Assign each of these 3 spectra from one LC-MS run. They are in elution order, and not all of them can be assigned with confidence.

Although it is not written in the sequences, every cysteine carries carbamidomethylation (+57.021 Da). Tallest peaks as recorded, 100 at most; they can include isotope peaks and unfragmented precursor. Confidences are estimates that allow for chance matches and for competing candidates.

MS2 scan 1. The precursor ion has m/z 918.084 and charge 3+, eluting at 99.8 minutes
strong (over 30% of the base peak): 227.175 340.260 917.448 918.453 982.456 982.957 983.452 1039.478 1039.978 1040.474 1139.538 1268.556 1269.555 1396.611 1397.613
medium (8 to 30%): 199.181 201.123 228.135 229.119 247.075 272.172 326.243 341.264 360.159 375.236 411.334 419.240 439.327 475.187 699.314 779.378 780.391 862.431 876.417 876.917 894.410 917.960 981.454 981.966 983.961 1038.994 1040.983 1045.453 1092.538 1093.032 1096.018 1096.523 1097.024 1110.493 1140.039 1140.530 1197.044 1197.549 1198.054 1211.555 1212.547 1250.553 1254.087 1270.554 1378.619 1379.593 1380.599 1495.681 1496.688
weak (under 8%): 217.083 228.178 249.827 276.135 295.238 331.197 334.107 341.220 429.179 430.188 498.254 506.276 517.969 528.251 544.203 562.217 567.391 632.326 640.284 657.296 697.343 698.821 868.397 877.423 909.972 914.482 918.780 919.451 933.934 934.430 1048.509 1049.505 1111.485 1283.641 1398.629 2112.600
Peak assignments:
375.24: y(3)+
632.33: y(10)++
876.42: y(14)++
933.93: y(15)++
982.46: y(16)++
1039.48: y(17)++
1096.02: y(18)++
1139.54: y(19)++
1197.04: y(20)++
247.08: b(2)+
360.16: b(3)+
475.19: b(4)+
562.22: b(5)+
544.20: b(5)-H2O+
657.30: b(6)-H2O+
868.40: b(8)-H2O+
876.92: y(14)++ M+1
877.42: y(14)++ M+2
934.43: y(15)++ M+1
982.96: y(16)++ M+1
983.45: y(16)++ M+2
983.96: y(16)++ M+3
1039.98: y(17)++ M+1
1040.47: y(17)++ M+2
1040.98: y(17)++ M+3
1096.52: y(18)++ M+1
1097.02: y(18)++ M+2
1140.04: y(19)++ M+1
1197.55: y(20)++ M+1
1198.05: y(20)++ M+2
Matches:
  MDLDSINPDETEEEFQN[Deamidated]RVNSIR, 35%
  MDLDSINPDETEEEFQNRVN[Deamidated]SIR, 35%
  MDLDSINPDETEEEFQ[Deamidated]NRVNSIR, 20%
The peaks do not settle the modification site.

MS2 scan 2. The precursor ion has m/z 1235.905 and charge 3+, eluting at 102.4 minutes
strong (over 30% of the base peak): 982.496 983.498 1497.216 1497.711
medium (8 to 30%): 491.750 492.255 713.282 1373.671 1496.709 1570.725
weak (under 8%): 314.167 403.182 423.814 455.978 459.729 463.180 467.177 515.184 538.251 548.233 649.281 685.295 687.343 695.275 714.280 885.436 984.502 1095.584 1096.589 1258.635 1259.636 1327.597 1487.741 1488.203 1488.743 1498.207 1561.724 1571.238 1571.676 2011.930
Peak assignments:
687.34: y(6)+
885.44: y(8)+
982.50: y(9)+
491.75: y(9)++
1095.58: y(10)+
1258.64: y(11)+
1373.67: y(12)+
1496.71: y(27)++
467.18: b(4)+
713.28: b(6)+
1488.20: y(27)-NH3++
1561.72: y(28)-NH3++
548.23: b(5)-H2O+
649.28: b(6)-CH4SO+
695.28: b(6)-H2O+
403.18: internal STDV
492.26: y(9)++ M+1
714.28: b(6)+ M+1
983.50: y(9)+ M+1
984.50: y(9)+ M+2
1096.59: y(10)+ M+1
1259.64: y(11)+ M+1
1497.22: y(27)++ M+1
1497.71: y(27)++ M+2
1498.21: y(27)++ M+3
Matches:
  YSTDVM[Oxidation]PLEEESSLSNFSDALDYIPPTHQTSSK selected as M+1, 90%
PTMs: oxidation on M6; Cleavages seen: 8 of 32; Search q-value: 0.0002

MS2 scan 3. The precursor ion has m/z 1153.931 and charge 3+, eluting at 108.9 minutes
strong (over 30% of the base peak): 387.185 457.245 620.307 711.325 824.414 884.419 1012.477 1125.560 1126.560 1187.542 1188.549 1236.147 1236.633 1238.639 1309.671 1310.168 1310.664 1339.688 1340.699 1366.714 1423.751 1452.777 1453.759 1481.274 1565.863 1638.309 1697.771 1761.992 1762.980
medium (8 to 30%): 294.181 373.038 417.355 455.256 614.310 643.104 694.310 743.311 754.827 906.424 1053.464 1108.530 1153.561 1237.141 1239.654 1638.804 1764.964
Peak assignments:
294.18: y(2)+
457.25: y(3)+
620.31: y(4)+
884.42: y(6)+
1012.48: y(7)+
1125.56: y(8)+
1238.64: y(9)+
1339.69: y(10)+
1452.78: y(11)+
1565.86: y(12)+
1761.99: y(14)+
1236.15: y(20)++
1309.67: y(21)++
387.19: b(4)+
614.31: b(6)+
1697.77: b(15)+
1108.53: y(8)-NH3+
711.33: b(7)-NH3+
824.41: b(8)-NH3+
1187.54: b(11)-NH3+
1126.56: y(8)+ M+1
1188.55: b(11)-NH3+ M+1
1310.17: y(21)++ M+1
1310.66: y(21)++ M+2
1340.70: y(10)+ M+1
Matches:
  ALSDLNNIFSENQHNPVLLTLLQTYYYFK selected as M+1, 95%
PTMs: none; Cleavages seen: 15 of 28; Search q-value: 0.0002

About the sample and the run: The sample was taken from Saccharomyces cerevisiae. Recorded for this sample: treatment: anti-FLAG pull-down (bait Xrn1-FLAG); extract: SDS-PAGE in-gel tryptic digest. Enzyme: trypsin. Which instrument and fragmentation? Q Exactive and HCD.